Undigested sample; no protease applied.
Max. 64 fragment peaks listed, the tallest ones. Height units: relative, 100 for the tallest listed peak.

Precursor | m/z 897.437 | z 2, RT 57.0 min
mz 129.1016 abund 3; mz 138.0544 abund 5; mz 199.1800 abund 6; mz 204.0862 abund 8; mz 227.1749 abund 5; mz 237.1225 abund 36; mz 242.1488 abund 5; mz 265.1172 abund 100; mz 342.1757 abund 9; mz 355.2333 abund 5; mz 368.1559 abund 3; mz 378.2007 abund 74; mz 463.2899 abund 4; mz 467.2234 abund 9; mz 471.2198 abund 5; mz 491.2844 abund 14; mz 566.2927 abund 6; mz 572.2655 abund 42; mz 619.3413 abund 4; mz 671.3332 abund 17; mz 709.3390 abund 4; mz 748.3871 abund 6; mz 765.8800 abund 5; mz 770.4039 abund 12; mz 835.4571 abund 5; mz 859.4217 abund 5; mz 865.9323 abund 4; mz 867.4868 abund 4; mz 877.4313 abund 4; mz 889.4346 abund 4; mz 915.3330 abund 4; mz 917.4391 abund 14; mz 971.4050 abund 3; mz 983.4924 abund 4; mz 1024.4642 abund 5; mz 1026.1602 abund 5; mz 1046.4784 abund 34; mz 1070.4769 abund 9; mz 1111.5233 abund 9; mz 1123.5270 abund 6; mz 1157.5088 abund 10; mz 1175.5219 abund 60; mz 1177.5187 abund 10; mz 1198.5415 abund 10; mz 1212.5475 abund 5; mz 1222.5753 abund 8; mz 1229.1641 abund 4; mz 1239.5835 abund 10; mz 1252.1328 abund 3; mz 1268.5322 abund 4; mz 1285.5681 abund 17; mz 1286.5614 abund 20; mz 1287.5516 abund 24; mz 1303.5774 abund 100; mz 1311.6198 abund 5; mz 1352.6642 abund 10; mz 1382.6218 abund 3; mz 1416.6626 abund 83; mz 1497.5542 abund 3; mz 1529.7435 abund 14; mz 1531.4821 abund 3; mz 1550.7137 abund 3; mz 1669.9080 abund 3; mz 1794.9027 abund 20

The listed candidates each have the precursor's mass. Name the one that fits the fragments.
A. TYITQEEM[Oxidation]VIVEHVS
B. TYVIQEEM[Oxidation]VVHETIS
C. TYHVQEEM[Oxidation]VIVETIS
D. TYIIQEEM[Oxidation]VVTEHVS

The answer is D.

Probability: 99%
Fragment matches:
m/z 265.1172: b2
m/z 1303.5774: y11
m/z 1416.6626: y12
m/z 378.2007: b3
m/z 1175.5219: y10
m/z 572.2655: y5
m/z 237.1225: a2
m/z 1046.4784: y9
m/z 1286.5614: y11-17
m/z 1285.5681: y11-18
m/z 671.3332: y6
m/z 491.2844: b4
m/z 1529.7435: y13
m/z 917.4391: y8
m/z 770.4039: y7
m/z 1157.5088: y10-18
m/z 1352.6642: y12-64
m/z 1239.5835: y11-64
m/z 342.1757: y3
m/z 467.2234: internal VTEH
m/z 1111.5233: y10-64
m/z 1123.5270: b9
m/z 748.3871: b6
m/z 199.1800: internal II-28
m/z 242.1488: internal IQ
m/z 471.2198: y4
m/z 859.4217: b7-18
m/z 227.1749: internal II
m/z 355.2333: internal IIQ
m/z 1024.4642: b8
m/z 463.2899: a4
m/z 619.3413: b5
m/z 877.4313: b7
m/z 368.1559: internal TEH